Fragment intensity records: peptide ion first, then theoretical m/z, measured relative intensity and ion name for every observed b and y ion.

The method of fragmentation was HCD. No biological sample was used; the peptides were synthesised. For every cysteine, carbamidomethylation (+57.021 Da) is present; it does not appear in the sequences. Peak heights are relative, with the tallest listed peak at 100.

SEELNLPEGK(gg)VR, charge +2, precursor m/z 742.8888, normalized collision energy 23
1310.659=2 b11+
1268.696=1 y10+
1211.590=2 b10+
1139.653=4 y9+
1026.569=20 y8+
912.526=15 y7+
799.442=100 y6+
702.389=2 y5+
699.373=1 y11++
686.336=32 b6+
634.852=7 y10++
573.347=4 y4+
573.251=14 b5+
570.330=4 y9++
513.788=1 y8++
459.209=8 b4+
346.124=13 b3+
274.187=3 y2+
217.082=5 b2+
175.119=3 y1+

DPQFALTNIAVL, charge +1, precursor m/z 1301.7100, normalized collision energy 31
1071.547=8 b10+
1000.510=22 b9+
887.426=17 b8+
773.383=25 b7+
672.335=60 b6+
559.251=100 b5+
488.214=42 b4+
341.146=30 b3+
213.087=3 b2+

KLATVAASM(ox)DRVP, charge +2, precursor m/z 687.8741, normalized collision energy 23
1246.646=7 y12+
1133.562=23 y11+
1062.525=7 y10+
961.477=12 y9+
862.409=35 y8+
791.372=17 y7+
720.334=13 y6+
655.414=16 b7+
633.302=5 y5+
630.342=100 b12++
584.377=10 b6+
580.808=14 b11++
513.340=20 b5+
486.267=6 y4+
414.271=7 b4+
371.240=6 y3+
313.223=7 b3+
242.186=9 b2+
116.071=9 y1+

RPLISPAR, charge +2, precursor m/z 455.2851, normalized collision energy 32
753.462=100 y7+
735.451=30 b7+
664.414=3 b6+
656.409=10 y6+
567.361=38 b5+
543.325=14 y5+
480.329=9 b4+
430.241=11 y4+
377.235=15 y7++
367.245=5 b3+
343.209=13 y3+
332.711=4 b6++
284.184=3 b5++
272.166=2 y5++
254.161=4 b2+
175.119=67 y1+

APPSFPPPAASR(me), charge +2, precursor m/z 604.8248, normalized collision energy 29
1040.552=61 y10+
943.500=9 y9+
856.468=9 y8+
709.399=100 y7+
612.346=11 y6+
569.306=63 y11++
520.780=8 y10++
515.294=1 y5+
500.250=23 b5+
472.253=9 y9++
355.203=14 y7++
353.182=4 b4+
306.677=1 y6++
266.150=3 b3+
189.135=3 y1+
169.097=25 b2+

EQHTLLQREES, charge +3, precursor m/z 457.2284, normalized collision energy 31
975.511=2 y8+
874.463=3 y7+
761.379=35 y6+
722.383=3 b6+
648.295=100 y5+
632.818=2 b10++
609.299=14 b5+
568.296=2 b9++
520.236=34 y4+
496.215=17 b4+
395.167=14 b3+
381.193=2 y6++
258.108=2 b2+
106.050=31 y1+

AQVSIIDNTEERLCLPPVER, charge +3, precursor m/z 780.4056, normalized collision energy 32
1070.557=58 y18++
1021.023=100 y17++
977.507=28 y16++
920.965=72 y15++
870.450=3 y7+
864.423=42 y14++
806.909=33 y13++
749.888=3 y12++
710.420=3 y6+
699.364=4 y11++
634.843=9 y10++
597.336=14 y5+
570.321=6 y9++
500.283=2 y4+
499.287=1 b5+
386.203=6 b4+
299.171=20 b3+
200.103=84 b2+
175.119=11 y1+

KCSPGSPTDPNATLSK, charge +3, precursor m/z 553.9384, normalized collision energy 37
1043.537=3 y10+
946.484=13 y9+
930.399=8 b9+
845.436=19 y8+
815.372=2 b8+
730.409=100 y7+
633.357=23 y6+
617.271=48 b6+
530.239=17 b5+
522.272=7 y10++
519.314=19 y5+
473.218=3 b4+
448.277=17 y4+
423.222=2 y8++
376.165=16 b3+
365.708=36 y7++
357.666=3 b7++
347.229=12 y3+
289.133=9 b2+
234.145=39 y2+
147.113=14 y1+